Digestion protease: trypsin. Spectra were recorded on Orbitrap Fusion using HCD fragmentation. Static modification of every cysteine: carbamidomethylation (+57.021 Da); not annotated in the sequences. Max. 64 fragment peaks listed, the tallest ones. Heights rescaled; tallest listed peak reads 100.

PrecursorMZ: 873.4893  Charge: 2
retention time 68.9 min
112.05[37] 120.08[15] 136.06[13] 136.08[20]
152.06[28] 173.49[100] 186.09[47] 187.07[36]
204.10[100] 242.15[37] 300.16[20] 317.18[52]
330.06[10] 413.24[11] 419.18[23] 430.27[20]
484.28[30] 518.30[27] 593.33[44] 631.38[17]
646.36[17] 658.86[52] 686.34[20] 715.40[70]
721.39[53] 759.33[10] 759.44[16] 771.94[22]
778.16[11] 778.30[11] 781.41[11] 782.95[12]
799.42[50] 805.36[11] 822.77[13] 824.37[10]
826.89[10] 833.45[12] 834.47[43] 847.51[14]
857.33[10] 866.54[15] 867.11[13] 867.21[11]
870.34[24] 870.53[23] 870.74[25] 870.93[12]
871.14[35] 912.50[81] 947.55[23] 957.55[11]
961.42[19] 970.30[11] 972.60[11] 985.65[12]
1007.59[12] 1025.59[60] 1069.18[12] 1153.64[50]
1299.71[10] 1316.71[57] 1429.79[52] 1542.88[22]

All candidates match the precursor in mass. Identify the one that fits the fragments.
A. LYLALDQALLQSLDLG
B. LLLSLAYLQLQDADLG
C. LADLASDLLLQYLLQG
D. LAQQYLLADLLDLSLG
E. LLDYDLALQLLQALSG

Choice C (LADLASDLLLQYLLQG).

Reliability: near certain, 99%
Labelled peaks:
m/z 136.08: immonium Y
m/z 186.09: y2-H2O
m/z 187.07: y2-NH3
m/z 204.10: y2
m/z 242.15: int(LQ)
m/z 300.16: b3
m/z 317.18: y3
m/z 413.24: b4
m/z 430.27: y4
m/z 484.28: b5
m/z 518.30: int(LLQY)
m/z 593.33: y5
m/z 686.34: b7
m/z 721.39: y6
m/z 781.41: b8-H2O
m/z 799.42: b8
m/z 834.47: y7
m/z 912.50: b9
m/z 947.55: y8
m/z 1007.59: b10-H2O
m/z 1025.59: b10
m/z 1153.64: b11
m/z 1316.71: b12
m/z 1429.79: b13
m/z 1542.88: b14